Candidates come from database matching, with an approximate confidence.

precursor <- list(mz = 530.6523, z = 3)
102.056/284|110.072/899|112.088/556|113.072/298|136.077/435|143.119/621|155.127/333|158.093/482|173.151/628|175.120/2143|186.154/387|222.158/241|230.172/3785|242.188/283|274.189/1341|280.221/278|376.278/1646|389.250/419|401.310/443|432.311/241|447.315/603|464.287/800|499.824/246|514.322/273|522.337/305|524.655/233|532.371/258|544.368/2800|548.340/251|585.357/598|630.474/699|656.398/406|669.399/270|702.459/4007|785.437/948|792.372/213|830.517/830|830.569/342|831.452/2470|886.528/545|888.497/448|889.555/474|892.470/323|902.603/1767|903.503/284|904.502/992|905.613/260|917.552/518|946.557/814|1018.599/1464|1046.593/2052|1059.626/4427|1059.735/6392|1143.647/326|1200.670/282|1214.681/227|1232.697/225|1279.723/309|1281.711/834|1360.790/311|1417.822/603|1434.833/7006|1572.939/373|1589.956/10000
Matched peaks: y1 (376.28) | y2 (447.32) | y3 (544.37) | y6 (888.50) | b2 (702.46) | b3 (830.52) | b4 (917.55) | b5 (1046.59) | b6 (1143.65) | b7 (1214.68) | a4 (889.56) | a5 (1018.60) | p-H2O+++ (524.66) | p (1589.96) | Imm-E (102.06) | tag ion (230.17)
Rank 1: [TMT6plex]-K[TMT6plex]DQSEPAK[TMT6plex]
Posterior probability: 98%
Modifications: a TMT 6/10/11-plex tag on the N-terminus, a TMT 6/10/11-plex tag on K1 and a TMT 6/10/11-plex tag on K8; Formula: C61[13C]12H123N14[15N]3O21; Theoretical neutral mass: 1588.9393 Da; Bond coverage: 6 of 7; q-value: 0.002; Source protein: ATP-dependent Clp protease ATP-binding subunit ClpA (clpA, Q0K794); Protein positions: 145-152; Species: Cupriavidus necator; Neutral mass: 1588.935 Da; Order not shown by the fragments: K1-D2

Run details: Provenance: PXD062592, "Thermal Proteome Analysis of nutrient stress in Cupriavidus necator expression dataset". This one is from Cupriavidus necator H16. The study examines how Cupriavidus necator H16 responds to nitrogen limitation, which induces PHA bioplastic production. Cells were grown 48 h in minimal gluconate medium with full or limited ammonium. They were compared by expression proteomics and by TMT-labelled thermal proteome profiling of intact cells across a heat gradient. Cells lysed in urea or heated over a 30–100 °C gradient then lysed; tryptic digestion, TMT-10plex labelling for thermal profiling; nano-LC C18, 300 min gradient; Q Exactive positive mode, top-12 DDA HCD; MaxQuant search. Sample conditions: strain: H16; material: cells. The digest was prepared with trypsin. Mass spectrometer used: Q Exactive. These are deconvoluted peaks, so an ion of higher charge, the precursor included, can appear at its 1+ m/z.